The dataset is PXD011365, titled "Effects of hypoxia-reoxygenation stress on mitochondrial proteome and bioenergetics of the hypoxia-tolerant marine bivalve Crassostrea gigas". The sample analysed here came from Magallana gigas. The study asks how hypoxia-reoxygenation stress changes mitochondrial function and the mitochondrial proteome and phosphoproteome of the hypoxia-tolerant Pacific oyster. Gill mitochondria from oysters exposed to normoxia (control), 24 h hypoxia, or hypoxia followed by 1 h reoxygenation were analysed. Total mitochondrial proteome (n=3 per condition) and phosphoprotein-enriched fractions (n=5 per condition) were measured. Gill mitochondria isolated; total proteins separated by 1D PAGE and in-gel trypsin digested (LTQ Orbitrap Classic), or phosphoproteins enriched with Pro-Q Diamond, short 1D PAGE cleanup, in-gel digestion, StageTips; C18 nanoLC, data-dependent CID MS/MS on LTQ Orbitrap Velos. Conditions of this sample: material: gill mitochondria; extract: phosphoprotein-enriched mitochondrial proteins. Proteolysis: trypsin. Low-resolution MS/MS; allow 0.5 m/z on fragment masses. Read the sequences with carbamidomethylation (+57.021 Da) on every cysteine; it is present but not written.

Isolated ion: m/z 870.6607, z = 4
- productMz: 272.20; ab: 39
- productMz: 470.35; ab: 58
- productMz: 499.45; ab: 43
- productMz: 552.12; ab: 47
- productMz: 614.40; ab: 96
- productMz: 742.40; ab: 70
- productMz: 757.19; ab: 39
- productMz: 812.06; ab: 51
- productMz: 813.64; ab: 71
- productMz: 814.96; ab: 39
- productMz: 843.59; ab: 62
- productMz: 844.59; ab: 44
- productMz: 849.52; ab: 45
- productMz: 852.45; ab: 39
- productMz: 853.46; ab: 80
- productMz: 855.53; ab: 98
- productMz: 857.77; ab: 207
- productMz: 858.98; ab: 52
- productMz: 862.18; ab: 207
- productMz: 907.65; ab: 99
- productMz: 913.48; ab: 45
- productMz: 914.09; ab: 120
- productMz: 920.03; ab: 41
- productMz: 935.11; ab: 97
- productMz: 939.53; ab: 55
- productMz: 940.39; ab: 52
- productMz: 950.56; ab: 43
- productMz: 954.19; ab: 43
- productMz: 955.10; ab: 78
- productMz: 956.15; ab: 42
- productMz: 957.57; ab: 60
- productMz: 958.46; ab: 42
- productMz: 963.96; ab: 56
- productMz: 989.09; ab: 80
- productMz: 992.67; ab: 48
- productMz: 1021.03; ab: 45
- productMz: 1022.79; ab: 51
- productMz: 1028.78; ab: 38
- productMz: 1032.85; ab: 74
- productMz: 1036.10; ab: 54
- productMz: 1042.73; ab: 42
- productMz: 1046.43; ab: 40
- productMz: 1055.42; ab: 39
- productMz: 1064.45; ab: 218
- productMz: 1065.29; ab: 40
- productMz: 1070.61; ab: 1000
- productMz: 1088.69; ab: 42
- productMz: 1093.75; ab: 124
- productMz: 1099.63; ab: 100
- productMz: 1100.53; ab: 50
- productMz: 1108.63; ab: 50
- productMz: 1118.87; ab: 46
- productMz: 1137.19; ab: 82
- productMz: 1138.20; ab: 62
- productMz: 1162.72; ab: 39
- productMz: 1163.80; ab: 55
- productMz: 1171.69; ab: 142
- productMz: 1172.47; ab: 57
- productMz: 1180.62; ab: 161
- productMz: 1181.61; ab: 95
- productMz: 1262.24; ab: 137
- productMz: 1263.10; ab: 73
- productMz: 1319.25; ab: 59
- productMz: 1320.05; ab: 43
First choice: KSLIDMYSDVLDELERYDSSYNTQDNLPR
Probability correct: 99%
Modified residues: none; Theoretical neutral mass: 3478.6198 Da; Cleavages seen: 11 of 28; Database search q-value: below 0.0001
Peak identities:
272.20 → y(2) +PR
499.45 → y(4) +NL
614.40 → y(5) +D
742.40 → y(6) +Q
843.59 → y(7) +T
957.57 → y(8) +N
812.06 → b(14)^2
1036.10 → b(17)^2 +ERY
1093.75 → b(18)^2 +D
1137.19 → b(19)^2 +S
1180.62 → b(20)^2 +S
1262.24 → b(21)^2 +Y
1319.25 → b(22)^2 +N
1070.61 → b(27)^3
939.53 → y(8)-H2O
1171.69 → b(20)-H2O^2
958.46 → y(8) isotope